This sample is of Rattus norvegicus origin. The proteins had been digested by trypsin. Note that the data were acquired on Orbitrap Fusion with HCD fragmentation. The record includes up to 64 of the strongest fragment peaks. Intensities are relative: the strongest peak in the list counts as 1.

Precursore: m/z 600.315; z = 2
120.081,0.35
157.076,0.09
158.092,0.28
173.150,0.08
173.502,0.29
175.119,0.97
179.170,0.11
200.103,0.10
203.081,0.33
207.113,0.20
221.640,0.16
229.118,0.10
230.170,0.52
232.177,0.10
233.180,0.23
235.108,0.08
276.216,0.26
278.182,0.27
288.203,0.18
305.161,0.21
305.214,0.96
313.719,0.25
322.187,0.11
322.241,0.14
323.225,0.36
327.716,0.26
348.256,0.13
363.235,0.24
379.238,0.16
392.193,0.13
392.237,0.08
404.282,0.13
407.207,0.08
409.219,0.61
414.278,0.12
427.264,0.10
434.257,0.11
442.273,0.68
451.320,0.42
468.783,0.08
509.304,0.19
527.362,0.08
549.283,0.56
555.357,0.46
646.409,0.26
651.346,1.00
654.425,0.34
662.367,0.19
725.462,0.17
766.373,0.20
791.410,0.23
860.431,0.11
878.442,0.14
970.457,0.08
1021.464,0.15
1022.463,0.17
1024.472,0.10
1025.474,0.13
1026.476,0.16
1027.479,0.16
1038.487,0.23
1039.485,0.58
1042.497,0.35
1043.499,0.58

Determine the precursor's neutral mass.
With 1.00728 as the proton mass, (m/z − 1.00728) × 2 = 1198.615 Da.

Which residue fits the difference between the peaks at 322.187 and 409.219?
Gap of 87.032 observed, consistent with residue mass 87.032 for serine (S).

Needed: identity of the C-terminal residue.
R, that is, arginine.

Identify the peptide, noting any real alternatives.
[TMTpro]-EDLESFR
Conf.: secure, 99%
Next best: -

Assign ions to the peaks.
175.12 is y1 | 322.19 is y2 | 409.22 is y3 | 651.35 is y5 | 766.37 is y6 | 434.26 is b1 | 549.28 is b2 | 662.37 is b3 | 791.41 is b4 | 878.44 is b5 | 158.09 is y1-17 | 305.16 is y2-17 | 392.19 is y3-17 | 860.43 is b5-18 | 120.08 is Imm-F | 305.21 is tag ion

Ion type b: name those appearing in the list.
b1, b2, b3, b4 and b5.